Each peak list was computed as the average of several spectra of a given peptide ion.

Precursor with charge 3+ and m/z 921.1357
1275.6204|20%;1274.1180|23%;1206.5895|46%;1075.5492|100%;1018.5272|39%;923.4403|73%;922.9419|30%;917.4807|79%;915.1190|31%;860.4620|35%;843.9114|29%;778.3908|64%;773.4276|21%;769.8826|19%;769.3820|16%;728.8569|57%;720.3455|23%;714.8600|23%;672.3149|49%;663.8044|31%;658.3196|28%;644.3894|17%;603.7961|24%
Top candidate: TISDNSTGNKPDLIVMGTGSELEIAAK (65%); TISDNSTGNKPDIIVMGTGSELEIAAK (25%)
Peak labels, taking the likeliest candidate:
y12++	603.7961
y6	644.3894
b13-NH3++	663.8044
b13++	672.3149
b14-NH3++	720.3455
b14++	728.8569
b15-H2O++	769.3820
b15-NH3++	769.8826
y7	773.4276
b15++	778.3908
b16++	843.9114
y8	860.4620
p-H2O+++	915.1190
y9	917.4807
b18++	922.9419
y10	1018.5272
y11	1075.5492
y12	1206.5895
y25++	1274.1180

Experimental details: Taxon: Zea mays. Fragment ions were generated by CID.